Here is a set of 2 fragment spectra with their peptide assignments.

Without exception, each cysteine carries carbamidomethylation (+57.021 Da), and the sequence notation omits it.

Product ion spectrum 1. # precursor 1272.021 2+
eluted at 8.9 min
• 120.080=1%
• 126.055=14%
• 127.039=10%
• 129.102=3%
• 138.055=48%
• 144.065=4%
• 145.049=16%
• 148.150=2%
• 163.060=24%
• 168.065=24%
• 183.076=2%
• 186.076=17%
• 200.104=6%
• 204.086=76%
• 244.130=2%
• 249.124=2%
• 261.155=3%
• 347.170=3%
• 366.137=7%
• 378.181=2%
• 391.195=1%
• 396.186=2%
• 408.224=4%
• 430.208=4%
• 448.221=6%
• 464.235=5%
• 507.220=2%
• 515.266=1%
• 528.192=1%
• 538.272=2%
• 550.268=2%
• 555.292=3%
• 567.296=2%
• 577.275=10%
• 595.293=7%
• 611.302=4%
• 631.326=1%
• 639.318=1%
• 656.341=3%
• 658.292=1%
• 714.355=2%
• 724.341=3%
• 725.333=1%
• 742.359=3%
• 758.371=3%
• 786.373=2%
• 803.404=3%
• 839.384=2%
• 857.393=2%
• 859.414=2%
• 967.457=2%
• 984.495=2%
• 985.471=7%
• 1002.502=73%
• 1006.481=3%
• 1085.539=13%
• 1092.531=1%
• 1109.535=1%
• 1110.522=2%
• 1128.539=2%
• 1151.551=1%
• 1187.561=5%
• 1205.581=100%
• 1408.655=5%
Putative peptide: AQFTFFN(HexNAc2Hex7)K
Probability correct: 90%
Modifications: an N-glycan of composition HexNAc2Hex7 on N7; Molecular formula: C107H163N13O57; Theoretical neutral mass: 2542.0256 Da; Residues the ladder does not order: A1-Q2, N7-K8
Assigned peaks:
immonium F	120.080
y1-H2O+	129.102
oxonium HexNAc fragment	138.055
oxonium HexNAc fragment	144.065
oxonium HexNAc-2H2O	168.065
b2-NH3+	183.076
oxonium HexNAc-H2O	186.076
b2+	200.104
oxonium HexNAc	204.086
y2-NH3+	244.130
int(FT)	249.124
y2+	261.155
b3+	347.170
oxonium HexHexNAc	366.137
y3-NH3+	391.195
y3+	408.224
b4-H2O+	430.208
b4+	448.221
oxonium Hex2HexNAc	528.192
y4-NH3+	538.272
y4+	555.292
a5+	567.296
b5-H2O+	577.275
b5+	595.293
y5-NH3+	639.318
y5+	656.341
b6-H2O+	724.341
b6-NH3+	725.333
b6+	742.359
y6-NH3+	786.373
y6+	803.404
b7-NH3+	839.384
Y0+	1002.502
Y1+	1205.581
Y2+	1408.655

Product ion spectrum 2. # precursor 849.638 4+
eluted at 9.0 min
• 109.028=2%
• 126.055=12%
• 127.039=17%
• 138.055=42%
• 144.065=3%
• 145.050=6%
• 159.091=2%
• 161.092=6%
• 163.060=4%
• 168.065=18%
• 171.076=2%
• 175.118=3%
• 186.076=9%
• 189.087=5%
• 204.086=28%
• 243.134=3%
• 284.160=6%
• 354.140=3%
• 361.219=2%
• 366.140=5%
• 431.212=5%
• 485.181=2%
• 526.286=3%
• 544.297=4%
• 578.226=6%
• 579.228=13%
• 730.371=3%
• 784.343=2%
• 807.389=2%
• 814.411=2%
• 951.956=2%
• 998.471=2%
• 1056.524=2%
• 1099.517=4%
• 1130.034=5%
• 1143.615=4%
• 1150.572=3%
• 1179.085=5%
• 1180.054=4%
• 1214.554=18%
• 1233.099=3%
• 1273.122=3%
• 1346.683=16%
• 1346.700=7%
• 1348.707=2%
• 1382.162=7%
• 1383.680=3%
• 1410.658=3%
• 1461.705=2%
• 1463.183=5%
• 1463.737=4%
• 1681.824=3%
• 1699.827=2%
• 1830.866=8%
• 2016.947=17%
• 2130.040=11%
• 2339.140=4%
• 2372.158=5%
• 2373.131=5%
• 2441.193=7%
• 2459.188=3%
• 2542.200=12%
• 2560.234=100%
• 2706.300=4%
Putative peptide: TSLELWMHTDPVSQKN(HexNAc2Hex3Fuc1)ESVR
Probability correct: 90%
Modifications: an N-glycan of composition HexNAc2Hex3Fuc1 on N16; Molecular formula: C141H227N31O63S; Theoretical neutral mass: 3394.5233 Da; Residues the ladder does not order: T1-S2, L3-E4, M7-H8, P11-V12, S13-E17, S18-V19
Assigned peaks:
oxonium HexNAc fragment	138.055
oxonium HexNAc fragment	144.065
immonium W	159.091
a2+	161.092
oxonium HexNAc-2H2O	168.065
b2-H2O+	171.076
y1+	175.118
oxonium HexNAc-H2O	186.076
b2+	189.087
oxonium HexNAc	204.086
int(LE)	243.134
b3-H2O+	284.160
int(HTD)	354.140
y3+	361.219
oxonium HexHexNAc	366.140
b4+	431.212
int(MHTD)	485.181
b5-H2O+	526.286
b5+	544.297
b6+	730.371
y14++	814.411
b8+	998.471
b9+	1099.517
y10+	1143.615
Y0++	1179.085
b10+	1214.554
Y2++	1382.162
b12+	1410.658
Y3++	1463.183
Y1+	2560.234
Y1+Fuc+	2706.300

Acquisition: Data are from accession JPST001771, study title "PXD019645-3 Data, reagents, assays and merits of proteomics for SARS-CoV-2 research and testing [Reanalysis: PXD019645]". The peptides result from digestion with trypsin. Instrument used: Orbitrap Fusion Lumos.